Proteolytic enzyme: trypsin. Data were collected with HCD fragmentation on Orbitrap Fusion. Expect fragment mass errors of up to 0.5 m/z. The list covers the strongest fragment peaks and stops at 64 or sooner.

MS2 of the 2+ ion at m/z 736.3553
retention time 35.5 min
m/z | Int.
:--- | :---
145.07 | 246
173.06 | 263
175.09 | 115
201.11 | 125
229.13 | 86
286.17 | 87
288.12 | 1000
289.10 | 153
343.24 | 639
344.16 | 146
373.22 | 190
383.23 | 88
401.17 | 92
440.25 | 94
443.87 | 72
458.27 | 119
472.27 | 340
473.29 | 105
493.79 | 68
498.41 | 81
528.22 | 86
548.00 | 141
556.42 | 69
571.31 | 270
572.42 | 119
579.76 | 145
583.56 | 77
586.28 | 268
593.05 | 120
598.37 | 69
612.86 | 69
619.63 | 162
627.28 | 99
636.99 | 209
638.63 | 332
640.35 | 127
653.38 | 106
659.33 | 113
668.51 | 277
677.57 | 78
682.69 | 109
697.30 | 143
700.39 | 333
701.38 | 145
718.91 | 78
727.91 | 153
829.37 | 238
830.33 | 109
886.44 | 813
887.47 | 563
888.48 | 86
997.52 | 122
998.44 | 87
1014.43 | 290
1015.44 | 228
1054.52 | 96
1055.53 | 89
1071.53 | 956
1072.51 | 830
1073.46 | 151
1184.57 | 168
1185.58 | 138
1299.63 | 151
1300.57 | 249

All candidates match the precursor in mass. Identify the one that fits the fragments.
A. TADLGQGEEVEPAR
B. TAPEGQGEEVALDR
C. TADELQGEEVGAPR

TADLGQGEEVEPAR, candidate A. Number of matched b and y ions: 18 for A, 6 for B and 10 for C.

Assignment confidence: 0.99
What each peak is:
y1 175.09
y3 343.24
y4 472.27
y5 571.31
y6 700.39
y7 829.37
y8 886.44
y8^2 443.87
y9 1014.43
y10 1071.53
y11 1184.57
y11^2 593.05
y12 1299.63
b2 173.06
b3 288.12
b4 401.17
b5 458.27
b6 586.28
y2-17 229.13
y10-17 1054.52
b4-18 383.23
b5-18 440.25
a2 145.07
a4 373.22
y4 M+1 473.29
y5 M+1 572.42
y6 M+1 701.38
y7 M+1 830.33
y8 M+1 887.47
y9 M+1 1015.44
y11 M+1 1185.58